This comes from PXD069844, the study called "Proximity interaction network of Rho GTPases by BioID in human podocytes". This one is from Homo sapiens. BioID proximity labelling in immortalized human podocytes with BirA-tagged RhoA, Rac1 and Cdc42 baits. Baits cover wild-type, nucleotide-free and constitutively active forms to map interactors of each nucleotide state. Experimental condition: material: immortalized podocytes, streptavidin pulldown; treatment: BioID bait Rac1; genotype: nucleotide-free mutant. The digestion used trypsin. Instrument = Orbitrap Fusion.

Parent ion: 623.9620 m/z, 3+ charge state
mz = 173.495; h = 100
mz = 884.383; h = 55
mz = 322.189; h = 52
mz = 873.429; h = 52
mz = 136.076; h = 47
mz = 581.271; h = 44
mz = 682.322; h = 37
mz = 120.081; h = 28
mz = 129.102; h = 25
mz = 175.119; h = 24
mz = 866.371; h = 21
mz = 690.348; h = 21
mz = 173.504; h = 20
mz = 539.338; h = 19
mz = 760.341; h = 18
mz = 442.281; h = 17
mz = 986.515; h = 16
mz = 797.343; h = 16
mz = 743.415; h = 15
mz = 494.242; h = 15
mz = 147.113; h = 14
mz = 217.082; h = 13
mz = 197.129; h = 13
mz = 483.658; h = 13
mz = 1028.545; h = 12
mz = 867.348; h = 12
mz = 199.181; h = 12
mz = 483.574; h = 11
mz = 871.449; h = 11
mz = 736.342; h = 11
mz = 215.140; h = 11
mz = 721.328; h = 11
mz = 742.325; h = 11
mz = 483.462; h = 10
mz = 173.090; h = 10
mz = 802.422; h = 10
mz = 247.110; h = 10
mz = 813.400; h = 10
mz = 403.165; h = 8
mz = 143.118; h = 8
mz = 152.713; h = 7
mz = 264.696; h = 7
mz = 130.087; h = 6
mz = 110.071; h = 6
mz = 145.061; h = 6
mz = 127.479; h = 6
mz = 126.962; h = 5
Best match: TDLEK[Carboxymethyl]DIISDTSGDFR (fair, 70%)
Precursor neutral mass: 1868.864 Da
Marked peaks: {"120.081": "imm. F", "145.061": "int(SG)", "175.119": "y1", "217.082": "b2", "322.189": "y2", "494.242": "y4", "581.271": "y5", "682.322": "y6", "742.325": "b6-H2O", "760.341": "b6", "797.343": "y7", "866.371": "y8-H2O", "867.348": "y8-NH3", "873.429": "b7", "884.383": "y8", "986.515": "b8"}